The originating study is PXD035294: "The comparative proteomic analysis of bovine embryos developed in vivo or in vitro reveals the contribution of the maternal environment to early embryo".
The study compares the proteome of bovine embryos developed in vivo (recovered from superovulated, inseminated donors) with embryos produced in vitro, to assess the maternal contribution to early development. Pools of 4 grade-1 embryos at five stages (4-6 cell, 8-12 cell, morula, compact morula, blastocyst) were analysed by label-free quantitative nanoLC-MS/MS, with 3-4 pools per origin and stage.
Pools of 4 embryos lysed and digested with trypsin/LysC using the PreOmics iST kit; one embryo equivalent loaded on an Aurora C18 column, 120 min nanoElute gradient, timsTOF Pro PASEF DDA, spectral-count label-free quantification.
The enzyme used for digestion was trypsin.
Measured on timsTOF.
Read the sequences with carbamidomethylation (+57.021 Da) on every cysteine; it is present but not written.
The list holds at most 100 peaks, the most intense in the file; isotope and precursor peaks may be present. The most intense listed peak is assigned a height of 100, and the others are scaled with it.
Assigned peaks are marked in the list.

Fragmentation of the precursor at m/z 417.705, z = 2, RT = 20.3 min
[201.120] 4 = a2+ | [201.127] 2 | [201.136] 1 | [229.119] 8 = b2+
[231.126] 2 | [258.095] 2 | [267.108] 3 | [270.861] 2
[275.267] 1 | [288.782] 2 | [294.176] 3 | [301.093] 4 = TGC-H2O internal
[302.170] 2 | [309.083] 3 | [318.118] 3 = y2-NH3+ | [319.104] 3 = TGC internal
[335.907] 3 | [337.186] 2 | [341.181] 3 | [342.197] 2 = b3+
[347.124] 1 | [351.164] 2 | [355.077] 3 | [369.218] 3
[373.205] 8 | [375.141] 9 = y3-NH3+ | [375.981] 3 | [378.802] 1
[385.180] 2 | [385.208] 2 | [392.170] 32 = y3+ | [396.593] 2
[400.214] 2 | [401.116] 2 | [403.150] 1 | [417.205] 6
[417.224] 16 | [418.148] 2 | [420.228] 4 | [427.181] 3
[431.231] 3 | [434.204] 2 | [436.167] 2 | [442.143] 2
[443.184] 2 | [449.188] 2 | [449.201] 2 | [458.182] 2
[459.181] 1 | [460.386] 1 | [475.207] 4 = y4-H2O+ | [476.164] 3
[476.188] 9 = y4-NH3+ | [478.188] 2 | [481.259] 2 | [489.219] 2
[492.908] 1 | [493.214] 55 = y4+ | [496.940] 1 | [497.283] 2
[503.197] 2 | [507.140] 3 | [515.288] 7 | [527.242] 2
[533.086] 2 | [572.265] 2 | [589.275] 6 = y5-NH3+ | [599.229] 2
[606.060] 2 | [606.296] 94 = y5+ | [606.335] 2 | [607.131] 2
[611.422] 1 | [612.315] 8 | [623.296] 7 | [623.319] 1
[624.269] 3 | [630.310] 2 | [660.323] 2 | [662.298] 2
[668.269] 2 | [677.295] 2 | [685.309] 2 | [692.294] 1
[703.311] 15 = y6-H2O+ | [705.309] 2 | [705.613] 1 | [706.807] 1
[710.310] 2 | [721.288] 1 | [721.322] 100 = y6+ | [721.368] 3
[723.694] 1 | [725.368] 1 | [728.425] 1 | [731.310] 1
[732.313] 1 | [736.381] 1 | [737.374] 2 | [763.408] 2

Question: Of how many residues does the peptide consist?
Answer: Number of residues: 7.

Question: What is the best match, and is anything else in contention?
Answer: {"LDLTGCR": "probable, 95%"}

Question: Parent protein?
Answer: NACHT, LRR and PYD domains-containing protein 5 (NLRP5, Q647I9), residues 741 to 747.

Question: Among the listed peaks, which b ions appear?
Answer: b2 and b3.

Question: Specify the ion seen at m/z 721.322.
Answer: Assignment for m/z 721.322: y6+, i.e. the last 6 residues (DLTGCR), charge 1+.

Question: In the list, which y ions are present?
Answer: y3, y4, y5 and y6.